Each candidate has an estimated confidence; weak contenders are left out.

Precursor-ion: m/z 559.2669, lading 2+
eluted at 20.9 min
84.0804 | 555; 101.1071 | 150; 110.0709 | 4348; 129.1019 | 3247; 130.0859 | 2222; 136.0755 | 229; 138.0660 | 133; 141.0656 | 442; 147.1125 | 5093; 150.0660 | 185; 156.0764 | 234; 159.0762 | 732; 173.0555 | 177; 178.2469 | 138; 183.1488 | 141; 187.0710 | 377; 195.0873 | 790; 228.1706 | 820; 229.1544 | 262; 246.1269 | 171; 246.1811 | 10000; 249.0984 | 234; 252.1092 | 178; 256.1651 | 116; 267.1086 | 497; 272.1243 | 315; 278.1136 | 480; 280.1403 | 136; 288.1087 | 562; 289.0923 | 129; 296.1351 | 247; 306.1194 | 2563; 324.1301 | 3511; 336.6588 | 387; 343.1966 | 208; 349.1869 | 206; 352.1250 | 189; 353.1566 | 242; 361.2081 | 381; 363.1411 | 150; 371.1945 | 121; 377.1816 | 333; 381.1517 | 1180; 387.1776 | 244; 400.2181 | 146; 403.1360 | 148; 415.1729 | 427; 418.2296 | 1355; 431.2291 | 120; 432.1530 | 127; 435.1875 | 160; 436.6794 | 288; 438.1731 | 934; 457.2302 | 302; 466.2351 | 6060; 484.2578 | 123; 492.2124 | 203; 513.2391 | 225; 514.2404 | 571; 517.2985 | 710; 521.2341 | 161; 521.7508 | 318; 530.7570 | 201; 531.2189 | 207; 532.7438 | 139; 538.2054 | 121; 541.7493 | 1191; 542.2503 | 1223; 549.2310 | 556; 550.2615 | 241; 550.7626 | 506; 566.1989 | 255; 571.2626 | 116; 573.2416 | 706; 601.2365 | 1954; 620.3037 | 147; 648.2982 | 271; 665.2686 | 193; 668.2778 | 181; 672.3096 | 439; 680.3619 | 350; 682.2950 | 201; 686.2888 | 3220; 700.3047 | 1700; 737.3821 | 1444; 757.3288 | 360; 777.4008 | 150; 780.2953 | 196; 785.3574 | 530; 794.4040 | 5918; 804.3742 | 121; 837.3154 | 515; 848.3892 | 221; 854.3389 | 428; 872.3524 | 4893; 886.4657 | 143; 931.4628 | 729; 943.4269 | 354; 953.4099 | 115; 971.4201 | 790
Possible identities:
1. GEHGGYVGDVK (near certain)
Calculated mass: 1116.5200 Da
Intensity explained: 82%
Observed mass: 1116.519 Da
Residues whose order the peaks leave open: none
Explained peaks:
147.1125 → y1 +K
246.1811 → y2 +V
361.2081 → y3 +D
418.2296 → y4 +G
517.2985 → y5 +V
680.3619 → y6 +Y
737.3821 → y7 +G
794.4040 → y8 +G
931.4628 → y9 +H
466.2351 → y9++
530.7570 → y10++ +E
187.0710 → b2 +GE
324.1301 → b3 +H
381.1517 → b4 +G
438.1731 → b5 +G
601.2365 → b6 +Y
700.3047 → b7 +V
757.3288 → b8 +G
872.3524 → b9 +D
436.6794 → b9++
971.4201 → b10 +V
129.1019 → y1-H2O
130.0859 → y1-NH3
228.1706 → y2-H2O
229.1544 → y2-NH3
343.1966 → y3-H2O
400.2181 → y4-H2O
457.2302 → y9-H2O++
521.7508 → y10-H2O++
306.1194 → b3-H2O
363.1411 → b4-H2O
682.2950 → b7-H2O
854.3389 → b9-H2O
953.4099 → b10-H2O
159.0762 → a2
296.1351 → a3
353.1566 → a4
573.2416 → a6
672.3096 → a7
943.4269 → a10
550.2615 → precursor-H2O++
173.0555 → internal GD
195.0873 → internal HG
249.0984 → internal EH-H2O
252.1092 → internal HGG
267.1086 → internal EH
272.1243 → internal VGD
278.1136 → internal GGY
371.1945 → internal VGDV
377.1816 → internal GGYV
415.1729 → internal HGGY
435.1875 → internal YVGD
84.0804 → Imm-K-NH3
101.1071 → Imm-K
110.0709 → Imm-H
136.0755 → Imm-Y

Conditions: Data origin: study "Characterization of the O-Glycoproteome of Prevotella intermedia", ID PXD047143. Source organism: Prevotella intermedia ATCC 25611 = DSM 20706. Protein digestion was performed with trypsin. Measurements were performed with Orbitrap Fusion Lumos as the instrument.